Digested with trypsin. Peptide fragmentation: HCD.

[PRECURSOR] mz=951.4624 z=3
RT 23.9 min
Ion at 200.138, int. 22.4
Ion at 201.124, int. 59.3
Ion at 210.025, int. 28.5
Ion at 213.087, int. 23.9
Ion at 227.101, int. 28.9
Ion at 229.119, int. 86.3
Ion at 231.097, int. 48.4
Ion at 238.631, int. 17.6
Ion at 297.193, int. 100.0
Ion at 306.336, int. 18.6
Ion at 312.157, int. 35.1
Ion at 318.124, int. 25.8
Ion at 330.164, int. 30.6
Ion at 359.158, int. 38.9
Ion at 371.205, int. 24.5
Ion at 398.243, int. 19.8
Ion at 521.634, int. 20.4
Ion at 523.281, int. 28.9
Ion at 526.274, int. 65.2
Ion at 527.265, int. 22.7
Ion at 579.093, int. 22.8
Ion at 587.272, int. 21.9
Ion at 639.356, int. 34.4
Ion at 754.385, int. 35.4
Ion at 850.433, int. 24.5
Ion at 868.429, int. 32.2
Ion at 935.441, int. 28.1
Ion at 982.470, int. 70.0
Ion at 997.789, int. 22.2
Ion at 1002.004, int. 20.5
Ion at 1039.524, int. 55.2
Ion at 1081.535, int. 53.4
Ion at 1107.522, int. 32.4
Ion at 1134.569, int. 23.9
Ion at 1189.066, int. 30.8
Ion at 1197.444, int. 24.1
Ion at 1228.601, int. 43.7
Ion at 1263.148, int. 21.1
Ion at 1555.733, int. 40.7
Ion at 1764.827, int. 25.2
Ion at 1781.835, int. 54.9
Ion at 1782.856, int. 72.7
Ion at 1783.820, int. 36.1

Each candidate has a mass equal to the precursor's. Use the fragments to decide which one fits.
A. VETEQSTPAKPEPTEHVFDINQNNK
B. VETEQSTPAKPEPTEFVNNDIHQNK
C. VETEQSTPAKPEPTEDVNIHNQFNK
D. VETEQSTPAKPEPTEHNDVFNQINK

Select B (VETEQSTPAKPEPTEFVNNDIHQNK). Tally of matched b and y ions: 7 for A, 14 for B, 7 for C and 7 for D.

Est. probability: 99%
Fragment ions: int AK 200.138 | a2 201.124 | int ET-18 213.087 | int PE 227.101 | b2 229.119 | int ET 231.097 | int PAK 297.193 | b3-18 312.157 | b3 330.164 | int TEQ 359.158 | y3-18 371.205 | y4 526.274 | b10-18^2+ 527.265 | b5 587.272 | y5 639.356 | y6 754.385 | y7-18 850.433 | y7 868.429 | y8 982.470 | y18^2+ 1039.524 | y9 1081.535 | b20^2+ 1107.522 | y21-17^2+ 1189.066 | y10 1228.601 | y13 1555.733 | y15-17 1764.827 | y15 1781.835